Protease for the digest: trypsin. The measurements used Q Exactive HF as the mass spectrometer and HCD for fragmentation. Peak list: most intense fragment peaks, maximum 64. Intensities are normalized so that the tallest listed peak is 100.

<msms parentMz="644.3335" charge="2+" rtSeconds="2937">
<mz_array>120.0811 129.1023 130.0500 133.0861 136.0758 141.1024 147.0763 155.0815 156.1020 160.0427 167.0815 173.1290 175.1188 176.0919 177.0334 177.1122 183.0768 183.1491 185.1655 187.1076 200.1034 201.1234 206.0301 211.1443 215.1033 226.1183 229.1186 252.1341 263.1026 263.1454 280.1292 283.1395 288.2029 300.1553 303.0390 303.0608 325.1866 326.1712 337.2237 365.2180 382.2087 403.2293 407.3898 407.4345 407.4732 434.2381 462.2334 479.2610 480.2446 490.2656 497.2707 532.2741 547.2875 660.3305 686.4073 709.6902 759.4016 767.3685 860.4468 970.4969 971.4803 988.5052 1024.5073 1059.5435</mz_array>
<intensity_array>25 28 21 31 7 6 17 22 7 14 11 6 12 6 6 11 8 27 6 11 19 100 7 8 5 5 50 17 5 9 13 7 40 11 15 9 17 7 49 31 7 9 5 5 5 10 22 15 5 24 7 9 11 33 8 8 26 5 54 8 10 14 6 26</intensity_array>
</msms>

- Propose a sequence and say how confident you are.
  DIAQTVQEDLR (99%)

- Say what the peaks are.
  175.12 [y1], 288.20 [y2], 403.23 [y3], 532.27 [y4], 660.33 [y5], 759.40 [y6], 860.45 [y7], 988.51 [y8], 1059.54 [y9], 229.12 [b2], 300.16 [b3], 970.50 [y8-H2O], 971.48 [y8-NH3], 201.12 [a2]

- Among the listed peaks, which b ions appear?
  b2 and b3.

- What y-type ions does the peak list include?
  y1, y2, y3, y4, y5, y6, y7, y8 and y9.

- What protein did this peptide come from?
  Ras GTPase-activating protein-binding protein 1 (G3BP1, Q13283), residues 237 to 247.

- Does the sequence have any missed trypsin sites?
  There are none.